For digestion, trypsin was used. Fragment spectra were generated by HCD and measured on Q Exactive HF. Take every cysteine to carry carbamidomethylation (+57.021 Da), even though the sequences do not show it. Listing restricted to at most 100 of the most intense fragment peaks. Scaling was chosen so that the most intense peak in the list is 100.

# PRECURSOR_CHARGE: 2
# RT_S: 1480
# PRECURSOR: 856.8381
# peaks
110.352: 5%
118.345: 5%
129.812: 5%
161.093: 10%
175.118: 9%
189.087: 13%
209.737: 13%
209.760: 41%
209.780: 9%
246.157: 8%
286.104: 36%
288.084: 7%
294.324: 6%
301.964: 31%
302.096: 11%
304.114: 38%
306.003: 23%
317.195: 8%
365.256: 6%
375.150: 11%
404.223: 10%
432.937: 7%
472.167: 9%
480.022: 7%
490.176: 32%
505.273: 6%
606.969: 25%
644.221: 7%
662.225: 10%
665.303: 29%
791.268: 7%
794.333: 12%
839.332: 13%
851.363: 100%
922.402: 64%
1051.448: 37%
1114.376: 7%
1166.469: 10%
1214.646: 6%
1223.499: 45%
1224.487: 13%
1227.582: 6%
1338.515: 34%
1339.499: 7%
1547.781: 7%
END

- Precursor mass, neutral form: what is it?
  In daltons, 1711.662, from (m/z − 1.00728) × 2.

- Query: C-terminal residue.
  Arginine, symbol R.

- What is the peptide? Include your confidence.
  TSDADGDEAGECTSAAR - 99%

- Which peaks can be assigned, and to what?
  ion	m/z
y1 +R	175.118
y2 +A	246.157
y3 +A	317.195
y4 +S	404.223
y5 +T	505.273
y6 +C	665.303
y7 +E	794.333
y8 +G	851.363
y9 +A	922.402
y10 +E	1051.448
y11 +D	1166.469
y12 +G	1223.499
y13 +D	1338.515
b2 +TS	189.087
b3 +D	304.114
b4 +A	375.150
b5 +D	490.176
b7 +GD	662.225
b8 +E	791.268
b3-18	286.104
b5-18	472.167
b7-18	644.221
a2	161.093
internal DGD	288.084
internal DAD	302.096

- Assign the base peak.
  m/z 851.363 is y8: the last 8 residues (GECTSAAR), charge 1+.

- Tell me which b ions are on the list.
  b2, b3, b4, b5, b7 and b8.